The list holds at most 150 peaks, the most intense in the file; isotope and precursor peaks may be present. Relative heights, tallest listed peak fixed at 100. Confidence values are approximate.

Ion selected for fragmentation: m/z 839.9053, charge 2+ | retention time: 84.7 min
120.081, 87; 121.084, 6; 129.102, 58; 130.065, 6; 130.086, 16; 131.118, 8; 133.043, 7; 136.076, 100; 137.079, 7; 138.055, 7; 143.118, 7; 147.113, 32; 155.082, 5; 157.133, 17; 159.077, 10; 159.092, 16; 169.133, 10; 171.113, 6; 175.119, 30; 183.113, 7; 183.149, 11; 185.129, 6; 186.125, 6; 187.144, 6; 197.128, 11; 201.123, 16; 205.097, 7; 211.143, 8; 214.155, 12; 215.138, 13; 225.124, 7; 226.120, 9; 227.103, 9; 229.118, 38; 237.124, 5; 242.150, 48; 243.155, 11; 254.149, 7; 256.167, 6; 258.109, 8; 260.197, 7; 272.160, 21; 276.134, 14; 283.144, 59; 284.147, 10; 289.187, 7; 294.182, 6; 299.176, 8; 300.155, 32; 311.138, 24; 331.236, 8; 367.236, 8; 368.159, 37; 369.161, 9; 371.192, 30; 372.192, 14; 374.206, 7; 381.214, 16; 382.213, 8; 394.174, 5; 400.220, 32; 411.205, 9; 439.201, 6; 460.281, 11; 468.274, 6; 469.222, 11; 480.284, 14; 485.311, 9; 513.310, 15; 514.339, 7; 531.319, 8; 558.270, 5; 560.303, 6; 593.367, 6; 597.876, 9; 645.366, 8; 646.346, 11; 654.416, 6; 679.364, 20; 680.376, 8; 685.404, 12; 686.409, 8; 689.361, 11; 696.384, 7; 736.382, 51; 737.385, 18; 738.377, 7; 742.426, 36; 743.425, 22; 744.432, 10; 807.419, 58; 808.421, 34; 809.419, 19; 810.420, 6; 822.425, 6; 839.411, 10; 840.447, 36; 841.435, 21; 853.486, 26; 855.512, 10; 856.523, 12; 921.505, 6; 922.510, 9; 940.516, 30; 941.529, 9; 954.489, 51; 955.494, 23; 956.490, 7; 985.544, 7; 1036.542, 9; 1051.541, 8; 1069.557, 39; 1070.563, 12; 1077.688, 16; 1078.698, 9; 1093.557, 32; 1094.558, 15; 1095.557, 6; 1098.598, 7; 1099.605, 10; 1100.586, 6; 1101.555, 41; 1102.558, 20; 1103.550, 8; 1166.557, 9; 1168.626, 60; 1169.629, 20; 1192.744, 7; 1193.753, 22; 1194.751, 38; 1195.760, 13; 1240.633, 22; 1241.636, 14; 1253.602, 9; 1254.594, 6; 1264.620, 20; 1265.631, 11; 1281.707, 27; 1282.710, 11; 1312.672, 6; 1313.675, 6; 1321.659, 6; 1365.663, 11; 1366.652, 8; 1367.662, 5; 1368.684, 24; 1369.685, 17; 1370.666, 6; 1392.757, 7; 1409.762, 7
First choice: YFGAFGN(+0.98)LYNAEAIK (prob. 0.85) or YFGAFGNLYN(+0.98)AEAIK (prob. 0.10)
Modifications: deamidation on N7; Formula: C80H111N17O23; Monoisotopic mass: 1677.8039 Da; Precursor mass error: -4.7 ppm; Share of listed intensity explained: 28%; Backbone bonds with an ion: 12 of 14; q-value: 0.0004; Protein: Hemoglobin beta embryonic-2 (LOC127373149, A0A1L6V011); Protein's organism: Dicentrarchus labrax
Peak labels, taking the likeliest candidate:
mz,ion
120.08,Imm-F
121.08,Imm-F isotope
129.10,y1-18
130.09,y1-17
136.08,Imm-Y
137.08,Imm-Y isotope
147.11,y1
260.20,y2
276.13,internal-FGA
283.14,a2
284.15,a2 isotope
311.14,b2
331.24,y3
368.16,b3
369.16,b3 isotope
411.21,a4
439.20,b4
460.28,y4
513.31,y5-18
531.32,y5
645.37,y6
921.51,y8
1036.54,y9
1093.56,y10
1094.56,y10 isotope
1095.56,y10 2nd isotope
1240.63,y11
1241.64,y11 isotope
1368.68,y13
1369.69,y13 isotope

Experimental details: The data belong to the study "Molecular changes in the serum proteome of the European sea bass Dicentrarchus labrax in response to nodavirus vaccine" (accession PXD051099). Material from Dicentrarchus labrax was analysed. The sample: material: blood serum. Protease used: trypsin. Acquisition was done on Orbitrap Exploris 480.